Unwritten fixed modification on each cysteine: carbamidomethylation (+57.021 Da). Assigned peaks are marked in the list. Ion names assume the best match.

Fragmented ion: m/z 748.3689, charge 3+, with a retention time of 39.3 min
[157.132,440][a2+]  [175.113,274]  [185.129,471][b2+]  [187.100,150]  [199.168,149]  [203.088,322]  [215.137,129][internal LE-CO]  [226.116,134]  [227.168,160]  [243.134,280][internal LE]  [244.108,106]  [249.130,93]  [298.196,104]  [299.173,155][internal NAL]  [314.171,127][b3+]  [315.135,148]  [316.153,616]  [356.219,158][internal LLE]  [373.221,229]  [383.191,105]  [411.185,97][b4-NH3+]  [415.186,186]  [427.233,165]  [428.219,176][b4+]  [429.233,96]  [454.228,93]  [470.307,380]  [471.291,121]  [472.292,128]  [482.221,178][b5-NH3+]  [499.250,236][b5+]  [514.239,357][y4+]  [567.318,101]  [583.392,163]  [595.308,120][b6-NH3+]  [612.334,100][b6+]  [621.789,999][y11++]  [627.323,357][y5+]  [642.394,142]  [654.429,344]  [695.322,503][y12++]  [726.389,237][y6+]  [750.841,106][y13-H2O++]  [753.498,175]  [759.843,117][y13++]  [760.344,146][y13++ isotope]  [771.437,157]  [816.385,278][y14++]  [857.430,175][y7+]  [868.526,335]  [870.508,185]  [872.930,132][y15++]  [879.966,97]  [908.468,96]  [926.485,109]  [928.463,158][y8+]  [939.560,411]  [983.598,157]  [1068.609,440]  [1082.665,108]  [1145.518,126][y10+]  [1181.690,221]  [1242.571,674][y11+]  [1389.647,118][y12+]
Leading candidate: ALENALLEFPGCAMVISHDR, firm, 99%
Monoisotopic mass: 2242.0875 Da
Share of listed intensity explained: 51%
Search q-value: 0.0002
Precursor neutral mass: 2242.085 Da
Order not fixed by the main ion series: A1-L2, G11-C12, S17-R20

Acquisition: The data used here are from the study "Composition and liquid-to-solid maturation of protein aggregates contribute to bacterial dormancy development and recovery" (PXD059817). Organism(s): Escherichia coli. Experimental condition: material: cells; extract: insoluble protein aggregates (detergent-washed pellet). For digestion, trypsin was used. Instrument of acquisition: Q Exactive HF.